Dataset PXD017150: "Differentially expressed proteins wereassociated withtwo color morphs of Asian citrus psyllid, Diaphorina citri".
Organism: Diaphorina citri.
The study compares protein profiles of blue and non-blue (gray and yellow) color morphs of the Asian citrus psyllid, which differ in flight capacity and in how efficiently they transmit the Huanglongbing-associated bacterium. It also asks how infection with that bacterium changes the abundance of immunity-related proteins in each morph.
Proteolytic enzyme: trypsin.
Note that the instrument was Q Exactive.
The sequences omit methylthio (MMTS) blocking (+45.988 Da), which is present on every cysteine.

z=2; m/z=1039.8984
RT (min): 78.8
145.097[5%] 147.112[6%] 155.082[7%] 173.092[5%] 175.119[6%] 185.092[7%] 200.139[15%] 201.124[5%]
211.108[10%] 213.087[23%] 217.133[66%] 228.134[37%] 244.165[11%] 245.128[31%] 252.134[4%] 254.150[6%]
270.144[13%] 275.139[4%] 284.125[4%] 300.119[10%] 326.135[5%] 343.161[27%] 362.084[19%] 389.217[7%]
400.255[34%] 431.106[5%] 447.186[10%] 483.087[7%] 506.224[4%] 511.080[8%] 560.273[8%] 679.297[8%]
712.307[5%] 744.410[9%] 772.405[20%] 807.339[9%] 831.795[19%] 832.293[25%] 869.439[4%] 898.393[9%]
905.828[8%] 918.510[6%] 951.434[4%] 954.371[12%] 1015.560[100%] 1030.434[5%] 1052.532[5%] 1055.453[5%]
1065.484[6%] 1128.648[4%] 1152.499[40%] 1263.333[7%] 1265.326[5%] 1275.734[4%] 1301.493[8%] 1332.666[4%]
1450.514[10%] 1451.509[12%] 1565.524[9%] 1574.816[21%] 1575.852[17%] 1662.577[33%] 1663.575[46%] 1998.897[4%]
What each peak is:
147.112	y1
400.255	y4
807.339	y7
1055.453	y9
1152.499	y10
1301.493	y11
1565.524	y13
1662.577	y14
831.795	y14^2
173.092	b2
270.144	b3
155.082	b2-H2O
252.134	b3-H2O
145.097	a2
254.150	int(PGV)
284.125	int(EPG)
362.084	int(PDC)
511.080	int(PDCC)
832.293	y14^2 iso1
1663.575	y14 iso1
Suggested sequence: TAPFPDCCPTFECEPGVK
Est. probability: 99%
Other contenders: nothing close
Modifications: only the fixed ones
Precursor error: +1.8 ppm
Matched intensity: 34%
Cleavages seen: 10 of 17
Protein: Uncharacterized protein LOC103507240 (LOC103507240, A0A1S3CXQ3)
Protein positions: 106-123
Species: Diaphorina citri
Observed mass: 2077.782 Da
Likely co-fragmented peptide: NLDYPSDFIPPFGPYLPK (2+, m/z 1040.53): b2 228.134, y2 244.165, b3 343.161, b4 506.224, y8 918.510, y9 1015.560, b9 1065.484, y10 1128.648, y14 1574.816